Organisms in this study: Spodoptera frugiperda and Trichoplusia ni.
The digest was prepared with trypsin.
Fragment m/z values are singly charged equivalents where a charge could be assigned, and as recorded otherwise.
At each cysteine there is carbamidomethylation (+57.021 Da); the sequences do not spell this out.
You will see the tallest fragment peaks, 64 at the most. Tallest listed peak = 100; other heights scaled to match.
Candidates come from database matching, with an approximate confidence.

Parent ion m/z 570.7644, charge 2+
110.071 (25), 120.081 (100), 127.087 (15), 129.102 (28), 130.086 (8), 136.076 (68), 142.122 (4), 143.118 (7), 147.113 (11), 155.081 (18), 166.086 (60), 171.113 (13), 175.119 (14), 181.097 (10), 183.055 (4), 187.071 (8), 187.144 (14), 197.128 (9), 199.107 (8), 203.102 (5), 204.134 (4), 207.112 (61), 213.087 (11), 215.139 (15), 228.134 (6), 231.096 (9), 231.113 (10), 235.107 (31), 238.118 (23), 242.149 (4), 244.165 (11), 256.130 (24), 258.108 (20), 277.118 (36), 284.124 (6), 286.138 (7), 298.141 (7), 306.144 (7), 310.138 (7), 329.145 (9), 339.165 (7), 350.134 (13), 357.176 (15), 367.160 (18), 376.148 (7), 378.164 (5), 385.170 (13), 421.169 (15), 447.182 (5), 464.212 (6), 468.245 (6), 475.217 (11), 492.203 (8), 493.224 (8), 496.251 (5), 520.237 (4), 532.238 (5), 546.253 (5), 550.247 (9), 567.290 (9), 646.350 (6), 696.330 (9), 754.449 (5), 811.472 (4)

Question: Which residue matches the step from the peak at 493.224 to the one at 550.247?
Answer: The gap comes to 57.023. The residue that fits is glycine (G), residue mass 57.021.

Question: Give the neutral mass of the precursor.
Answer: The expression (m/z − 1.00728) × 2 evaluates to 1139.514 Da.

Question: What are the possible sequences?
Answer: AYADAVGPTEF, 99%

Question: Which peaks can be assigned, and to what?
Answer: 120.081 imm F, 127.087 internal GP-28, 136.076 imm Y, 143.118 internal AV-28, 155.081 internal GP, 166.086 y1, 171.113 internal AV, 181.097 internal PT-18, 187.071 internal AD, 199.107 internal PT, 203.102 internal TE-28, 207.112 a2, 213.087 internal TE-18, 228.134 internal AVG, 231.096 internal TE, 235.107 b2, 238.118 internal GPT-18, 256.130 internal GPT, 258.108 internal ADA, 277.118 y2-18, 286.138 internal DAV, 306.144 b3, 350.134 internal YAD, 357.176 internal ADAV, 378.164 y3-18, 385.170 internal GPTE, 421.169 b4, 464.212 a5, 475.217 y4-18, 492.203 b5, 493.224 y4, 532.238 y5-18, 550.247 y5

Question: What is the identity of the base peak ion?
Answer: m/z 120.081 corresponds to imm F, i.e. the immonium ion of phenylalanine.